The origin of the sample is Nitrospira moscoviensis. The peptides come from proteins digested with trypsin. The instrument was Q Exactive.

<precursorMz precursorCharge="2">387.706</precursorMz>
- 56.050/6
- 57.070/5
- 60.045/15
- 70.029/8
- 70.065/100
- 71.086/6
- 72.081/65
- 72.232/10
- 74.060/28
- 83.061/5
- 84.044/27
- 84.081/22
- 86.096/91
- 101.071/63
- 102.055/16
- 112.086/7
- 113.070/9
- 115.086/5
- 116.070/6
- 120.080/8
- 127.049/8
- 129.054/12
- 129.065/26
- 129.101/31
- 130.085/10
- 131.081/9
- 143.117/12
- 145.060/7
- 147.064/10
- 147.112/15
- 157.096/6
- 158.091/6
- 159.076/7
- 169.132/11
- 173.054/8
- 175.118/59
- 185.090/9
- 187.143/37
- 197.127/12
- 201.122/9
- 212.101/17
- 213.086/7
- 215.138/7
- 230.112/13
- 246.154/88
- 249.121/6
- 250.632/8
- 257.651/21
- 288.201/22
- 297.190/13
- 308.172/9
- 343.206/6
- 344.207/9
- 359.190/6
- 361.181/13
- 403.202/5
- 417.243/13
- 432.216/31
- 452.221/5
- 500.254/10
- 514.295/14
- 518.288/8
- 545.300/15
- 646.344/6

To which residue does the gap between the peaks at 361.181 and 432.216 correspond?
The distance between the peaks is 71.035, which fits the residue mass of alanine (A), 71.037.

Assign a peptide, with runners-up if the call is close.
1. GATLADAR | 99%

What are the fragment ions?
m/z 175.118: y1 +R
m/z 246.154: y2 +A
m/z 361.181: y3 +D
m/z 432.216: y4 +A
m/z 545.300: y5 +L
m/z 646.344: y6 +T
m/z 129.065: b2 +GA
m/z 230.112: b3 +T
m/z 158.091: y1-17
m/z 212.101: b3-18
m/z 101.071: a2
m/z 74.060: immonium T
m/z 86.096: immonium L/I
m/z 112.086: immonium R-17

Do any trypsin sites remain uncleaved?
No.

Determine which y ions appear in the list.
y1, y2, y3, y4, y5 and y6.

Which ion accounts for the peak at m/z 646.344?
The peak at m/z 646.344 is assigned to y6, which represents the last 6 residues (TLADAR), charge 1+.

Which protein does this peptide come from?
Phosphoribosylamine--glycine ligase (purD, A0A0K2GC88), residues 387 to 394.